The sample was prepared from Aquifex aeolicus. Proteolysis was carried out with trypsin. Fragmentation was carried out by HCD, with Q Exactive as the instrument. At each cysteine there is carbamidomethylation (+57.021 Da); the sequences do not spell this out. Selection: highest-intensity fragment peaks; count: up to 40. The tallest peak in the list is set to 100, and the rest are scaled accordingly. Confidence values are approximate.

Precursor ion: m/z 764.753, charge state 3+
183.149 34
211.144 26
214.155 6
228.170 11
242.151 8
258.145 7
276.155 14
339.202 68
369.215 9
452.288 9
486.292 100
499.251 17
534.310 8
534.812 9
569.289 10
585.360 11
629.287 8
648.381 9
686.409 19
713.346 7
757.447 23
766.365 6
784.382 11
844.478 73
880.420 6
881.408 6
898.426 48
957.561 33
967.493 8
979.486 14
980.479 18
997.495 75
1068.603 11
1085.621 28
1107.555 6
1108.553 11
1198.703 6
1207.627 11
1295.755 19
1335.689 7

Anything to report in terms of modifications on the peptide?
No, there is none to report.

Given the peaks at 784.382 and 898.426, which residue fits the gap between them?
The match is asparagine (N): gap 114.044, residue mass 114.043.

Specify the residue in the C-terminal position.
Lysine, symbol K.

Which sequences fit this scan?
{"APSIAESGANVPIQISATVPIEK": "98%"}

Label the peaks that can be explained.
internal PI-CO 183.149; internal PI 211.144; internal IQ-CO 214.155; internal IQ 242.151; y2-H2O 258.145; y2 276.155; internal PIQ 339.202; b4 369.215; internal PIQI 452.288; y4 486.292; y10-H2O++ 534.310; y10-H2O++ 13C 534.812; b6 569.289; y5 585.360; y12++ 648.381; y6 686.409; b8 713.346; y7 757.447; b9 784.382; y8 844.478; b10-H2O 880.420; b10 898.426; y9 957.561; b11-H2O 979.486; b11 997.495; y10 1085.621; y11 1198.703; b13 1207.627; y12 1295.755; b14 1335.689

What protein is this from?
Ig-like SoxY domain-containing protein (aq_1810, O67675), residues 63 to 85.

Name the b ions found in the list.
b4, b6, b8, b9, b10, b11, b13 and b14.

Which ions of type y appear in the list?
y2, y4, y5, y6, y7, y8, y9, y10, y11 and y12.

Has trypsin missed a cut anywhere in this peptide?
Missed cleavages: none.